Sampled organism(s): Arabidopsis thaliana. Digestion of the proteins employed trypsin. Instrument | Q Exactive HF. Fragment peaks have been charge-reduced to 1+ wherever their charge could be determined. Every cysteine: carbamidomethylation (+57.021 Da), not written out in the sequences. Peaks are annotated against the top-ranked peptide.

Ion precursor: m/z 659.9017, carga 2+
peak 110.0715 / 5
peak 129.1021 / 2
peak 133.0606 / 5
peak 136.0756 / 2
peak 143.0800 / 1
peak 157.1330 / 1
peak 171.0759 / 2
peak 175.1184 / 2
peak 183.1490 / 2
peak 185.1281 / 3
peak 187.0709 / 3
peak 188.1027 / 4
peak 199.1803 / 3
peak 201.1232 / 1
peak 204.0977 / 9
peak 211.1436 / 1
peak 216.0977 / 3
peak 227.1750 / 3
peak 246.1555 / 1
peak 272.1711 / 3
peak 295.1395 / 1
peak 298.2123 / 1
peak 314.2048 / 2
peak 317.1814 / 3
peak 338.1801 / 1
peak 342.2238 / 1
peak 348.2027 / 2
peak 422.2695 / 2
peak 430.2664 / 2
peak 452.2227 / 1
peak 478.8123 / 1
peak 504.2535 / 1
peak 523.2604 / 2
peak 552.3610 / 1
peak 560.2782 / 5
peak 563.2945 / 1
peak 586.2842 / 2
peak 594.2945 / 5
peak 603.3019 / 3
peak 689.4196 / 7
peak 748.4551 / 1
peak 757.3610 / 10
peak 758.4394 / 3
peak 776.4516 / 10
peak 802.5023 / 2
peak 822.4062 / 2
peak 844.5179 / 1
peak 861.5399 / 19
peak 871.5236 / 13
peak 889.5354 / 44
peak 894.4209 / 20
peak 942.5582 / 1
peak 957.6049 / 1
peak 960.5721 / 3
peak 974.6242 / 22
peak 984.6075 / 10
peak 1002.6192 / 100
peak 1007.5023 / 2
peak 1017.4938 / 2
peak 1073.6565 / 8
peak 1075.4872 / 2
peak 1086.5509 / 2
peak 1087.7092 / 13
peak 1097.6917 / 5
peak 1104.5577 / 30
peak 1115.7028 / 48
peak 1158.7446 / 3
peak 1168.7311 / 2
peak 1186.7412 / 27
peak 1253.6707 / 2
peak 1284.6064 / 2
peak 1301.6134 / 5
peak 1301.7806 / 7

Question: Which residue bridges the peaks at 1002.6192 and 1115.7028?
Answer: A difference of 113.0836 is observed; it matches leucine or isoleucine (L/I), residue mass 113.0841.

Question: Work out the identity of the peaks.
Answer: 133.0606 = y1 +N, 204.0977 = y2 +A, 317.1814 = y3 +I, 430.2664 = y4 +L, 342.2238 = b3 +GKR, 552.3610 = b5 +PI, 689.4196 = b6 +H, 776.4516 = b7 +S, 889.5354 = b8 +I, 1002.6192 = b9 +L, 1115.7028 = b10 +I, 1186.7412 = b11 +A, 187.0709 = y2-NH3, 758.4394 = b7-H2O, 871.5236 = b8-H2O, 984.6075 = b9-H2O, 1097.6917 = b10-H2O, 1168.7311 = b11-H2O, 748.4551 = a7, 861.5399 = a8, 974.6242 = a9, 1087.7092 = a10, 1158.7446 = a11, 157.1330 = IA-CO internal, 183.1490 = PI-CO internal, 185.1281 = IA internal, 199.1803 = IL-CO internal, 201.1232 = SI internal, 211.1436 = PI internal, 227.1750 = IL internal, 298.2123 = LIA internal, 314.2048 = SIL internal, 338.1801 = IHS internal, 348.2027 = PIH internal, 110.0715 = imm H

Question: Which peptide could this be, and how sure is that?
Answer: {"GKRPIHSILIAN": "near certain"}

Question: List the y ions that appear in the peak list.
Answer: y1, y2, y3 and y4.

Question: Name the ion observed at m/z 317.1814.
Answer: That peak, m/z 317.1814, is y3: the last 3 residues (IAN), charge 1+.

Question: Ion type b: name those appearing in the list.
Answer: b3, b5, b6, b7, b8, b9, b10 and b11.

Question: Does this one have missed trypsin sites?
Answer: 1, after K2.